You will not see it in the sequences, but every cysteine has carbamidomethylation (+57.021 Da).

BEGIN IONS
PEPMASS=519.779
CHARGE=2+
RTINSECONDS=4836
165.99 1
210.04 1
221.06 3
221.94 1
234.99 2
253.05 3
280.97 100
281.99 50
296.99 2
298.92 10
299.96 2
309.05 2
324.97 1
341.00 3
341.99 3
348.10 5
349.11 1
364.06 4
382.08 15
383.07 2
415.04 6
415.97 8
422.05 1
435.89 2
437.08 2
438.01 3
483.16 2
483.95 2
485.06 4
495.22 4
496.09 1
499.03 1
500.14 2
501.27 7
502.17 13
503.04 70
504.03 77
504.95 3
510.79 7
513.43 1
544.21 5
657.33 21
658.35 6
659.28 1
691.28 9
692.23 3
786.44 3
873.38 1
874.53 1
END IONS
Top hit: AYLPVIESF - 0.90
Modified residues: none; Chemical formula: C51H75N9O14; Intensity explained: 19%; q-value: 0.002; Observed mass: 1037.543 Da; Specificity: one end was not made by the enzyme
Matched peaks:
165.99 → y1
253.05 → y2
382.08 → y3
495.22 → y4
691.28 → y6
348.10 → b3
544.21 → b5
657.33 → b6
873.38 → b8
364.06 → y3-H2O
510.79 → precursor-H2O^2
383.07 → y3 iso1
496.09 → y4 iso1
658.35 → b6 iso1
692.23 → y6 iso1
874.53 → b8 iso1

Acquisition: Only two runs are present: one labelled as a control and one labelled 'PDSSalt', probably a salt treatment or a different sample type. The peptides result from digestion with trypsin. Precursor fragmentation: CID. Fragment tolerance: 0.5 m/z.